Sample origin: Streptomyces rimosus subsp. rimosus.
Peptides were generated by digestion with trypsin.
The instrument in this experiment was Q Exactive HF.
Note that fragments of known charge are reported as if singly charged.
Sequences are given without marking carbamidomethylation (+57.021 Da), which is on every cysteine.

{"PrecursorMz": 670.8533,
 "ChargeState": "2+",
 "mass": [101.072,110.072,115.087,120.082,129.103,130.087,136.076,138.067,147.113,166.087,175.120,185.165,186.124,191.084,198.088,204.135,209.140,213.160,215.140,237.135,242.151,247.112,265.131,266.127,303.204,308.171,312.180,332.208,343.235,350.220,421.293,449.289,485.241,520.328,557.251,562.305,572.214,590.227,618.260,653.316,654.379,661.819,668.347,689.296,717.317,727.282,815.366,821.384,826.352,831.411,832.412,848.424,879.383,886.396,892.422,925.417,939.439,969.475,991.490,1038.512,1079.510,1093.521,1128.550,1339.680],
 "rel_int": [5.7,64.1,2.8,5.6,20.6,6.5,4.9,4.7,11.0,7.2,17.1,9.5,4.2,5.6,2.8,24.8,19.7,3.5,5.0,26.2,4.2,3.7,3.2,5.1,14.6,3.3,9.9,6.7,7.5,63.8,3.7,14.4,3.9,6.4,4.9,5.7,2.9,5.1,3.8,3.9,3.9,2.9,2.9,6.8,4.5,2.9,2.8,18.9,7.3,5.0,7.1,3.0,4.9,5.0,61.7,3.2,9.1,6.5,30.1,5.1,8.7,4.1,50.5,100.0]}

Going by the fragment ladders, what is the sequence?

For precursor m/z 670.8533 and charge 2+: neutral mass 1339.692 Da.

y fragments, read from the C-terminus, starting with one water and one proton (19.018):
y1 147.113: +128.095 = K
y2 204.135: +57.022 = G
y3 303.204: +99.069 = V
y5 562.305: +259.101 = a gap that could be C(+57.02) + V, or M + Q
y(n) 821.384: +259.079 = a gap, not read here
y(n) 892.422: +71.038 = A
y(n) 991.490: +99.068 = V
y(n) 1128.550: +137.060 = H
Last y ion to whole peptide (MH+): 212.15 = a gap that could be L/I + V

With a proton (1.007) as the starting point, the b ladder from the N-terminus reads:
b2 213.160: +212.153 = a gap that could be L/I + V
b3 350.220: +137.060 = H
b4 449.289: +99.069 = V
b5 520.328: +71.039 = A
b(n) 939.439: +419.111 = a gap, not read here
b(n) 1038.512: +99.073 = V
What remains between the final b ion and the whole peptide (MH+, less water)? 284.18 = a gap that could be K + R, or Q + R

From b 939.439, y 562.305 and the neutral mass: 160.04 = C(+57.02)

That gives <212.153>HVA<259.079>CVVGK; these steps do not settle the rest.

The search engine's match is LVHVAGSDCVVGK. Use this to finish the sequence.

212.153 = LV (calculated 212.152)
259.079 = GSD (calculated 259.080)
The peptide's calculated mass is 1339.692 Da.

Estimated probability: 0.99
Assigned peaks: 110.07 = immonium H, 129.10 = y1-H2O, 130.09 = y1-NH3, 147.11 = y1, 185.17 = a2, 186.12 = y2-H2O, 204.14 = y2, 209.14 = internal VH-CO, 213.16 = b2, 237.14 = internal VH, 303.20 = y3, 308.17 = internal HVA, 332.21 = b3-H2O, 350.22 = b3, 421.29 = a4, 449.29 = b4, 520.33 = b5, 562.31 = y5, 821.38 = y8, 892.42 = y9, 939.44 = b9, 991.49 = y10, 1038.51 = b10, 1128.55 = y11